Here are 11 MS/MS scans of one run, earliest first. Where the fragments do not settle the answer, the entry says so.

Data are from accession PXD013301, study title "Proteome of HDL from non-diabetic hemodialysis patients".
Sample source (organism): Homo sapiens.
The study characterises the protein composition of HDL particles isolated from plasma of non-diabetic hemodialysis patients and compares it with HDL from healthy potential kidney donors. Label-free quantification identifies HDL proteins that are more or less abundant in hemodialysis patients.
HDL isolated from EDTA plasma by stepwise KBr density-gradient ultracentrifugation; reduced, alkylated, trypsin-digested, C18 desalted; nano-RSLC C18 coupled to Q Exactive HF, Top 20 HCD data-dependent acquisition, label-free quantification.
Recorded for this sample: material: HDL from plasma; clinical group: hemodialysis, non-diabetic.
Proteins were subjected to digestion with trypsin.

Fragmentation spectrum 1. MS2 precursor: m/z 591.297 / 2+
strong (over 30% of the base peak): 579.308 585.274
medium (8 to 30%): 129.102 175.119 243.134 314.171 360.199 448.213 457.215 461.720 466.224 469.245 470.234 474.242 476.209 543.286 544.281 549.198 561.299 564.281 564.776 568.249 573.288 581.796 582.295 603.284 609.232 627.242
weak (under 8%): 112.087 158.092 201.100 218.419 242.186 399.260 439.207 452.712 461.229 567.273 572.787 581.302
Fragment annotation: [(112.09, "imm R-NH3"), (158.09, "y1-NH3"), (175.12, "y1"), (243.13, "b2"), (314.17, "b3"), (360.20, "y4"), (457.22, "y5-NH3"), (461.23, "y9-H2O++"), (461.72, "y9-NH3++"), (466.22, "int(ALKE[+23.9581])"), (470.23, "y9++"), (474.24, "y5"), (582.30, "parent-H2O++"), (609.23, "y6-H2O"), (627.24, "y6")]
Hits: {"LEALKENGGAR + an aluminium ion in place of three protons (+23.958 Da) (site open)": 0.90}
Neutral mass: 1180.579 Da

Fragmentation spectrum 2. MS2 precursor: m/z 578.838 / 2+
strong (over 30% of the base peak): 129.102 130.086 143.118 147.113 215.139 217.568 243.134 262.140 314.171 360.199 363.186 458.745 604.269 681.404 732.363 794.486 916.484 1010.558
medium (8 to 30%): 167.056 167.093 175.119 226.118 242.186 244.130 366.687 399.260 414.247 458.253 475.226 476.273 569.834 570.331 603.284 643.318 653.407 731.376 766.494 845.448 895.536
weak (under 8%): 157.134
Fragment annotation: [(129.10, "y1-H2O"), (130.09, "y1-NH3"), (143.12, "a1"), (147.11, "y1"), (215.14, "int(IT)"), (244.13, "y2-H2O"), (262.14, "y2"), (363.19, "y3"), (414.25, "b3"), (476.27, "y4"), (569.83, "parent-H2O++"), (570.33, "parent-NH3++"), (653.41, "a6"), (681.40, "b6"), (766.49, "a7"), (794.49, "b7"), (895.54, "b8"), (1010.56, "b9")]
Hits: {"[+57.0215]-LSRPAVITDK": 0.65}
Neutral mass: 1155.661 Da

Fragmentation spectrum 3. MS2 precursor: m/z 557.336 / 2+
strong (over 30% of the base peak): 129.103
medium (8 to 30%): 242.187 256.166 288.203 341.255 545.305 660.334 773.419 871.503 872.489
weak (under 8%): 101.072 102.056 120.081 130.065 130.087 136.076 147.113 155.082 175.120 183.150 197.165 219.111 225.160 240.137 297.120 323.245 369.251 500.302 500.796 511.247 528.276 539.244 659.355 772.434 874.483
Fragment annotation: [(101.07, "imm Q"), (102.06, "imm E"), (175.12, "y1"), (225.16, "b2-NH3"), (242.19, "b2"), (288.20, "y2"), (323.25, "b3-H2O"), (341.26, "b3"), (500.80, "y8++"), (528.28, "y4-NH3"), (545.31, "y4"), (660.33, "y5"), (773.42, "y6"), (872.49, "y7")]
Hits: {"IKVLN[+0.9840]QELR": 0.98}
Mods: deamidation on N5
Theoretical neutral mass: 1112.6554 Da
Neutral mass: 1112.657 Da

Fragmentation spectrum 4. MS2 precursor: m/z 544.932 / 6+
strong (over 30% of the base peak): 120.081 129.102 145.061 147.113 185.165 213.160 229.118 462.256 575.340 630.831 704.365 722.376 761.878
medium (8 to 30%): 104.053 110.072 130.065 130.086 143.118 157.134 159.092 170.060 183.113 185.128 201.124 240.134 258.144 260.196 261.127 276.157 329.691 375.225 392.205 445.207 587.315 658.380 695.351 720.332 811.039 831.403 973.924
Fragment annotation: [(104.05, "imm M"), (110.07, "imm H"), (120.08, "imm F"), (129.10, "y1-H2O"), (130.09, "y1-NH3"), (147.11, "y1"), (183.11, "int(LS-H2O)"), (185.17, "a2"), (201.12, "int(LS)"), (213.16, "b2"), (229.12, "int(VE)"), (258.14, "y2-H2O"), (261.13, "int(IM[+15.9949])"), (276.16, "y2"), (375.23, "y3"), (462.26, "y4"), (575.34, "y5"), (658.38, "y6-CH4SO"), (704.37, "y6-H2O"), (720.33, "b18+++"), (722.38, "y6")]
Hits: {"VLVDHFGYTKDDKHEQDMVN[+0.9840]GIM[+15.9949]LSVEK": 0.80, "VLVDHFGYTKDDKHEQ[+0.9840]DMVNGIM[+15.9949]LSVEK": 0.05}
The fragments leave the site open.
Neutral mass: 3263.548 Da

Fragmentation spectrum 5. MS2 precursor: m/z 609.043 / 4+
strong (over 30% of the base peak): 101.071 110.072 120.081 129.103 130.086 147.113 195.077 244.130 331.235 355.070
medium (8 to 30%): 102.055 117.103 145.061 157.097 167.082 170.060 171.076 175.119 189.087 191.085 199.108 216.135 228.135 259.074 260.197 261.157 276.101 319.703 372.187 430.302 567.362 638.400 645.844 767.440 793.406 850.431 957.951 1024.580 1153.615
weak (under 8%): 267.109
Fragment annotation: [(101.07, "imm Q"), (102.06, "imm E"), (110.07, "imm H"), (120.08, "imm F"), (129.10, "y1-H2O"), (130.09, "y1-NH3"), (145.06, "b2"), (147.11, "y1"), (157.10, "int(GV)"), (216.14, "a3"), (228.14, "int(VQ)"), (244.13, "b3"), (260.20, "y2"), (267.11, "int(HE)"), (276.10, "int(QM[+15.9949])"), (319.70, "y6++"), (331.24, "y3"), (372.19, "b4"), (430.30, "y4"), (567.36, "y5"), (638.40, "y6"), (645.84, "y12++"), (767.44, "y7"), (850.43, "y15++"), (1024.58, "y10"), (1153.62, "y11")]
Hits: {"SGVQM[+15.9949]NTN[+0.9840]FFHESGLEAHVALK": 0.65, "SGVQM[+15.9949]N[+0.9840]TNFFHESGLEAHVALK": 0.15}
The fragments leave the site open.
Neutral mass: 2432.143 Da

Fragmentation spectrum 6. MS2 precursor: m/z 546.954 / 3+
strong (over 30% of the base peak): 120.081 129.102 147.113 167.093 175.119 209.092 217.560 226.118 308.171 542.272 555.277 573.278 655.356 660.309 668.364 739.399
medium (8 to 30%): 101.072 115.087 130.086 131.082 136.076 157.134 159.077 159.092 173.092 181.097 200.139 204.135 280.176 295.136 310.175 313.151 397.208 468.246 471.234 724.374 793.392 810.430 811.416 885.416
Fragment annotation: [(129.10, "y1-H2O"), (130.09, "y1-NH3"), (131.08, "int(SA-CO)"), (136.08, "imm Y"), (147.11, "y1"), (159.08, "int(SA)"), (167.09, "a1"), (280.18, "a2"), (308.17, "b2"), (310.18, "y2"), (397.21, "y3"), (468.25, "y4"), (471.23, "b3"), (542.27, "b4"), (555.28, "y5"), (655.36, "b5"), (668.36, "y6"), (724.37, "b6-H2O"), (739.40, "y7"), (810.43, "y8"), (811.42, "b7-H2O")]
Hits: {"H[+57.0215]IYAISSAALSASYK": 0.45, "[+57.0215]-HIYAISSAALSASYK": 0.30}
The fragments leave the site open.
Neutral mass: 1637.840 Da

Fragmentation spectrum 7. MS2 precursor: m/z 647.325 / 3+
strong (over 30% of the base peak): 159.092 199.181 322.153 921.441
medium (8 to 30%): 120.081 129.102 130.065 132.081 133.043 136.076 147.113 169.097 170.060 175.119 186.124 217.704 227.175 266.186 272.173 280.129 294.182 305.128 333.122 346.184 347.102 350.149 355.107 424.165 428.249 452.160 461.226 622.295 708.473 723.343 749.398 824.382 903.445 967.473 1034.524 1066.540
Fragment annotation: [(120.08, "imm F"), (136.08, "imm Y"), (159.09, "imm W"), (175.12, "y1"), (322.15, "a2"), (346.18, "y3"), (350.15, "b2"), (428.25, "int(IEK[+57.0215])"), (461.23, "y8++"), (622.30, "y5"), (723.34, "y6"), (824.38, "y7"), (921.44, "y8"), (1034.52, "y9")]
Hits: {"WYEIEK[+57.0215]IPTTFENGR": 0.30, "WYE[+57.0215]IEKIPTTFENGR": 0.20, "WYEIE[+57.0215]KIPTTFENGR": 0.20}
The fragments leave the site open.
Neutral mass: 1938.953 Da

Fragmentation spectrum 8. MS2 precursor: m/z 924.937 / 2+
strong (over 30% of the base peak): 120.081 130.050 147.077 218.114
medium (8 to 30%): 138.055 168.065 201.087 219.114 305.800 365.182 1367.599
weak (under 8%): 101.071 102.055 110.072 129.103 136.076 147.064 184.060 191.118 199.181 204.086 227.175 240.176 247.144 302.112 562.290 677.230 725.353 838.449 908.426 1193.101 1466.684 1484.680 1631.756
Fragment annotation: [(101.07, "imm Q"), (102.06, "imm E"), (110.07, "imm H"), (120.08, "imm F"), (130.05, "y1-NH3"), (136.08, "imm Y"), (147.08, "y1"), (191.12, "int(FA-CO)"), (201.09, "y2-NH3"), (218.11, "y2"), (219.11, "int(FA)"), (247.14, "int(VF)"), (365.18, "y3"), (562.29, "b5"), (725.35, "b6"), (838.45, "b7"), (1367.60, "b12-H2O"), (1466.68, "b13-H2O"), (1484.68, "b13"), (1631.76, "b14")]
Hits: {"LPHVDYIEEDSSVFAQ": 0.90}
Mods: none
Theoretical neutral mass: 1847.8578 Da
Neutral mass: 1847.859 Da
Specificity: one end was not made by the enzyme

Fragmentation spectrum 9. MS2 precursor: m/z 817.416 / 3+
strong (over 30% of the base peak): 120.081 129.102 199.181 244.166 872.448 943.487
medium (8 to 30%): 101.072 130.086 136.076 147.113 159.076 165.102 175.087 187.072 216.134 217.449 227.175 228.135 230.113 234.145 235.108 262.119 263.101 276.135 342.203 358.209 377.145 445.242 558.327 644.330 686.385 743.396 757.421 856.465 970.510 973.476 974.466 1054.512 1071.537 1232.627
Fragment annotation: [(101.07, "imm Q"), (120.08, "imm F"), (129.10, "y1-H2O"), (130.09, "y1-NH3"), (147.11, "y1"), (159.08, "a2"), (187.07, "b2"), (216.13, "int(SK)"), (228.14, "int(LN)"), (235.11, "int(FD-CO)"), (244.17, "y2"), (262.12, "int(NF)"), (263.10, "int(FD)"), (276.14, "int(FQ)"), (342.20, "int(LEV)"), (358.21, "y3"), (377.15, "int(NFD)"), (445.24, "y4"), (558.33, "y5"), (644.33, "b6"), (686.39, "y6"), (743.40, "b7"), (757.42, "y7"), (872.45, "y8"), (943.49, "y9"), (1054.51, "y10-NH3"), (1071.54, "y10"), (1232.63, "b11")]
Hits: {"GESKLEVLNFDFQAN[+0.9840]AQLSNPK": 0.90}
Mods: deamidation on N15
Theoretical neutral mass: 2449.2125 Da
Neutral mass: 2449.226 Da

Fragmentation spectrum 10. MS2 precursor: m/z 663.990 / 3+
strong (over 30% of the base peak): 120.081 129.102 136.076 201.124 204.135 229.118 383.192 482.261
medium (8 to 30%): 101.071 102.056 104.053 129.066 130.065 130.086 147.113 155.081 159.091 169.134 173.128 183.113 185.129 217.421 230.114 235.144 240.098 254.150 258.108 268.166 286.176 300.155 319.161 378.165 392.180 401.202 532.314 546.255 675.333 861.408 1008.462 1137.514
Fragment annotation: [(101.07, "imm Q"), (102.06, "a1"), (120.08, "imm F"), (129.10, "y1-H2O"), (130.09, "y1-NH3"), (147.11, "y1"), (159.09, "imm W"), (230.11, "a2"), (240.10, "b2-H2O"), (254.15, "int(GPV)"), (258.11, "b2"), (268.17, "int(LGP)"), (675.33, "y5"), (861.41, "y6"), (1008.46, "y7"), (1137.51, "y8")]
Hits: {"EQLGPVTQEFWDNLE[+57.0215]K": 0.20, "EQLGPVTQEFWD[+57.0215]NLEK": 0.15}
The fragments leave the site open.
Neutral mass: 1988.948 Da

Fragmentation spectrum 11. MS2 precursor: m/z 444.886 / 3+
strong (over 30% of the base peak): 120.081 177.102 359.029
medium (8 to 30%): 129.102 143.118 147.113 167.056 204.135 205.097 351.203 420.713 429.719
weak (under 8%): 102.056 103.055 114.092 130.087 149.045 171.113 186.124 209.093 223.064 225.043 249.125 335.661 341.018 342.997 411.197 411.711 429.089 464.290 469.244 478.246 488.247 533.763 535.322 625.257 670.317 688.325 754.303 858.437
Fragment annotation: [(102.06, "imm E"), (120.08, "imm F"), (129.10, "y1-H2O"), (130.09, "y1-NH3"), (147.11, "y1"), (177.10, "a2"), (186.12, "y2-H2O"), (204.14, "y2"), (205.10, "b2"), (335.66, "y6-H2O++"), (351.20, "y3"), (464.29, "y4"), (535.32, "y5"), (670.32, "y6-H2O"), (688.33, "y6")]
Hits: {"GFEPTLEALFGK with an aluminium ion in place of three protons (+23.958 Da) (unlocalised)": 0.90}
Neutral mass: 1331.636 Da